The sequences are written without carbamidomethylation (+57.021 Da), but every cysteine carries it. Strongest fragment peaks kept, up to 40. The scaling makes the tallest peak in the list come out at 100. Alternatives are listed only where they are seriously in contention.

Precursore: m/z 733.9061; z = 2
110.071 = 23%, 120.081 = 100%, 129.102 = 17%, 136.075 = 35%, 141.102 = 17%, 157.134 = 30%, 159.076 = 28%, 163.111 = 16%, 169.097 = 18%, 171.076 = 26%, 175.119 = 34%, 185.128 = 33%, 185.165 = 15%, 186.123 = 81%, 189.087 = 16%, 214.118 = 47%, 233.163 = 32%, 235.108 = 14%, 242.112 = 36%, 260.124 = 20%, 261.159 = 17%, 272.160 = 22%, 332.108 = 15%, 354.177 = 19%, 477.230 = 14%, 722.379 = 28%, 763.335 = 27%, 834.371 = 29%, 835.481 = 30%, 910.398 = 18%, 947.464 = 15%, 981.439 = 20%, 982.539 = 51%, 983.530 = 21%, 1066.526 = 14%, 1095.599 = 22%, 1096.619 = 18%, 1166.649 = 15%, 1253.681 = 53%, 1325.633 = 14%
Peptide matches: {"NVSALFLSEAFLR": "secure"}
Modifications: none
Calculated monoisotopic mass: 1465.7929 Da
Precursor error: +3.2 ppm
Explained intensity: 60%
Bond coverage: 7 of 12
Matched peaks: immonium F (120.081) | internal AL-CO (157.134) | internal SA (159.076) | y1 (175.119) | internal AL (185.128) | a2 (186.123) | b2 (214.118) | internal LF-CO (233.163) | internal LF (261.159) | internal SAL (272.160) | b4-H2O (354.177) | internal FLSE (477.230) | y6 (722.379) | y7 (835.481) | y8 (982.539) | y9 (1095.599) | y10 (1166.649) | y11 (1253.681)

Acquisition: The digestion used trypsin. The measurements used Q Exactive as the mass spectrometer and HCD for fragmentation.